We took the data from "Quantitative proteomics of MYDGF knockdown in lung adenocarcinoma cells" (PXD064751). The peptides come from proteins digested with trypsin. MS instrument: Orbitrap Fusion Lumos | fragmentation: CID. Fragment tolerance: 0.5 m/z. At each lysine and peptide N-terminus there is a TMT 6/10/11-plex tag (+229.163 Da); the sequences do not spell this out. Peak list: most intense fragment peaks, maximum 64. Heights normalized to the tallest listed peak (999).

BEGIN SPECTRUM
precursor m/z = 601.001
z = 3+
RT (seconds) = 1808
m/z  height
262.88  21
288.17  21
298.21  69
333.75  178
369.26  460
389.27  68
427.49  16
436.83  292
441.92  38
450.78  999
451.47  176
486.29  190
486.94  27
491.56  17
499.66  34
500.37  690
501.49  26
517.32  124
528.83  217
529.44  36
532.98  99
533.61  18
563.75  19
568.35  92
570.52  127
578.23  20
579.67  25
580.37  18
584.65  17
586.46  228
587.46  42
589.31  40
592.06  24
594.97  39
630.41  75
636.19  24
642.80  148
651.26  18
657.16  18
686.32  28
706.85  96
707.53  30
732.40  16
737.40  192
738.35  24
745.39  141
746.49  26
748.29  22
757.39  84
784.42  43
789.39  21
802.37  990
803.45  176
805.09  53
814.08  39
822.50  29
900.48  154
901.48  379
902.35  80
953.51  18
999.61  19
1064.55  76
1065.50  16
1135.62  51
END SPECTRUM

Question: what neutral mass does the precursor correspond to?
1799.981 Da, found by subtracting 1.00728 from the m/z and multiplying the difference by 3.

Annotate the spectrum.
y2 +LR (288.17), y3 +T (389.27), y4 +Q (517.32), y5 +L (630.41), y6 +D (745.39), y7 +G (802.37), y8 +V (901.48), y8^2 (451.47), y9 +Y (1064.55), y9^2 (532.98), y10 +A (1135.62), y10^2 (568.35), b3^2 +LHD (298.21), b4^2 +A (333.75), b5 +A (737.40), b5^2 (369.26), b6 +Y (900.48), b6^2 (450.78), b7 +V (999.61), b7^2 (500.37), b8^2 +G (528.83), b9^2 +D (586.46), b10^2 +L (642.80), b11^2 +Q (706.85), b12^2 +T (757.39), b13^2 +L (814.08), y7-H2O (784.42), b5+i (738.35), y6+i (746.49), y7+i (803.45), y8+i (902.35), y9+i (1065.50)

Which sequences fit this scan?
LHDAAYVGDLQTLR [0.99]

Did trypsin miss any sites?
There are none.

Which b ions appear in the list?
b3, b4, b5, b6, b7, b8, b9, b10, b11, b12 and b13.